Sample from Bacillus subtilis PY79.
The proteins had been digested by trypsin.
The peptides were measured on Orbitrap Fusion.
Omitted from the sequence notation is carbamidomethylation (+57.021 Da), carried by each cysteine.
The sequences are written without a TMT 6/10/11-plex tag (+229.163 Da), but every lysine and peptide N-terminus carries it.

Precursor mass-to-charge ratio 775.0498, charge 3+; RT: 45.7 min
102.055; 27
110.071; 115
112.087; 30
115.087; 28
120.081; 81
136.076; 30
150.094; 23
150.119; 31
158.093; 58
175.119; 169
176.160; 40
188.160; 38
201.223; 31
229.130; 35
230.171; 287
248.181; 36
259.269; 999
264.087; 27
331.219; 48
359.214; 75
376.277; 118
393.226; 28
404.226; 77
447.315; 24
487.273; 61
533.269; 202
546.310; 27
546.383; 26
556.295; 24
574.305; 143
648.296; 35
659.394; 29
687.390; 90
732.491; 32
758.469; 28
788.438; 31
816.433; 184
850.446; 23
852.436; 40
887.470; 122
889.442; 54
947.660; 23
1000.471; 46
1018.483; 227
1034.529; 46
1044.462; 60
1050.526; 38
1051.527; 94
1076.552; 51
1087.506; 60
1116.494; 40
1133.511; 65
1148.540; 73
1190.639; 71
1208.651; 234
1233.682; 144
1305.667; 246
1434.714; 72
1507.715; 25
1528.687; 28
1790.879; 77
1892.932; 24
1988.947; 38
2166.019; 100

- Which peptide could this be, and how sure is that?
  EQSIEAFRDEIQDESAAR 0.99

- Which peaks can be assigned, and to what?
  102.055 [imm E], 112.087 [imm R-NH3], 120.081 [imm F], 158.093 [y1-NH3], 175.119 [y1], 229.130 [y2-NH3], 230.171 [whole tag], 331.219 [a1], 359.214 [b1], 404.226 [y4], 487.273 [b2], 533.269 [y5], 546.310 [a3], 556.295 [b3-H2O], 574.305 [b3], 648.296 [y6], 659.394 [a4], 687.390 [b4], 788.438 [a5], 816.433 [b5], 887.470 [b6], 889.442 [y8], 1000.471 [y9-H2O], 1018.483 [y9], 1116.494 [y10-NH3], 1133.511 [y10], 1190.639 [b8], 1305.667 [b9], 1434.714 [b10], 1507.715 [y13], 1790.879 [b13], 1988.947 [b15-H2O]

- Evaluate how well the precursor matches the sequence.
  Calculated m/z: 775.0503; error: -0.6 ppm.

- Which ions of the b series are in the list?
  b1, b2, b3, b4, b5, b6, b8, b9, b10 and b13.

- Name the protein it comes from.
  Small, acid-soluble spore protein Tlp (tlp, A0A0D1JJV5), residues 60 to 77.

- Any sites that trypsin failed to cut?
  1 missed: after R8.